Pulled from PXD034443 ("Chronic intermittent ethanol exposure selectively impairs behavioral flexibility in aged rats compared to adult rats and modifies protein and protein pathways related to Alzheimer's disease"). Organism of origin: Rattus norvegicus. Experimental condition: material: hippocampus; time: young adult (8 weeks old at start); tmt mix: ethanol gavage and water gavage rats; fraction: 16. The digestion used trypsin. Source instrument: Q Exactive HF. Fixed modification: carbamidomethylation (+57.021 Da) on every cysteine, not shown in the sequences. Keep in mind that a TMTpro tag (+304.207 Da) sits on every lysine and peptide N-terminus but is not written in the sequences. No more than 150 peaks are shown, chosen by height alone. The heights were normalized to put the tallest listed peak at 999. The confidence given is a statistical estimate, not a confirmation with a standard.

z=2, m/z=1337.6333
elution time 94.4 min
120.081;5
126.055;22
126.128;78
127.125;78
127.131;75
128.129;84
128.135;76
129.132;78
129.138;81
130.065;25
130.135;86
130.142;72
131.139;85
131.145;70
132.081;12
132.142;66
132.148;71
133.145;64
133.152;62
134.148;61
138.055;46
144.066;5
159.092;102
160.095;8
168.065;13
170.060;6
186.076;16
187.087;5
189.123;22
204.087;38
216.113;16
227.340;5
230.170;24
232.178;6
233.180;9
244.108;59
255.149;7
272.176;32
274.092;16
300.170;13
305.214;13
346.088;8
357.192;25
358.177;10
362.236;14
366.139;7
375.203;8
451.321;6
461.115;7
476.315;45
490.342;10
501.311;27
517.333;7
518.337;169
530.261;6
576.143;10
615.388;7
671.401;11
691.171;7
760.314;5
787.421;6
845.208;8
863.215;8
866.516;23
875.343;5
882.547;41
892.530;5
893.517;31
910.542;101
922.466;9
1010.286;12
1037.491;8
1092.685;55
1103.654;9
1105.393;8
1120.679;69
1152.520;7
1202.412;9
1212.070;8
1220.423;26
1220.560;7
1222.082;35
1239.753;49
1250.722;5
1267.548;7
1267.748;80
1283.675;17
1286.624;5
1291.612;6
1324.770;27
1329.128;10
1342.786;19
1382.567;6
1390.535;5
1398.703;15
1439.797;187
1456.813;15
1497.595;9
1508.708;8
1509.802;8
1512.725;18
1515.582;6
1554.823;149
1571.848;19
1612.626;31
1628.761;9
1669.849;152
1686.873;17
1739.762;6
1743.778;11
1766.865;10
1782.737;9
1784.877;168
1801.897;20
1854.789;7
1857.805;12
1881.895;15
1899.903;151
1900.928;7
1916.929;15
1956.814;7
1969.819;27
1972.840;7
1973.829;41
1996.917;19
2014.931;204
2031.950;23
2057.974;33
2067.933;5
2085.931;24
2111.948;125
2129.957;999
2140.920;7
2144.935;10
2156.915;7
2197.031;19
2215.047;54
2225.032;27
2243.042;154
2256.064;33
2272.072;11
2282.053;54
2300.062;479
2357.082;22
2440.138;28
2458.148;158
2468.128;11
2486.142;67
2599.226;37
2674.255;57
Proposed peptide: GRPPPTPLFGDDDDDDDIGWLG (0.99)
PTMs: only the fixed ones
Molecular formula: C112[13C]7H173N27[15N]2O41
Monoisotopic mass: 2673.2519 Da
Explained intensity: 83%
Cleavages seen: 18 of 21
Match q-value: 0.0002
Precursor neutral mass: 2673.252 Da
What each peak is: 120.081 immonium F; 126.128 reporter; 127.125 reporter; 127.131 reporter; 128.129 reporter; 128.135 reporter; 129.132 reporter; 129.138 reporter; 130.135 reporter; 130.142 reporter; 131.139 reporter; 131.145 reporter; 132.142 reporter; 132.148 reporter; 133.145 reporter; 133.152 reporter; 134.148 reporter; 159.092 immonium W; 160.095 immonium W isotope; 189.123 y2; 216.113 internal GW-CO; 244.108 internal GW; 272.176 internal WL-CO; 300.170 internal WL; 305.214 intact tag; 346.088 internal DDD; 357.192 y3-H2O; 362.236 b1; 375.203 y3; 461.115 internal DDDD; 490.342 a2; 501.311 b2-NH3; 518.337 b2; 530.261 internal PLFGD; 615.388 b3; 882.547 a6; 892.530 b6-H2O; 893.517 b6-NH3; 910.542 b6; 1092.685 a8; 1103.654 b8-NH3; 1120.679 b8; 1239.753 a9; 1250.722 b9-NH3; 1267.748 b9; 1291.612 b21-NH3²⁺; 1324.770 b10; 1329.128 parent-NH3²⁺; 1439.797 b11; 1554.823 b12; 1669.849 b13; 1766.865 b14-H2O; 1784.877 b14; 1881.895 b15-H2O; 1899.903 b15; 1996.917 b16-H2O; 2014.931 b16; 2111.948 b17-H2O; 2129.957 b17; 2156.915 y20; 2215.047 a18; 2225.032 b18-H2O; 2243.042 b18; 2272.072 a19; 2282.053 b19-H2O; 2300.062 b19; 2458.148 a20; 2468.128 b20-H2O; 2486.142 b20; 2599.226 b21; 2674.255 parent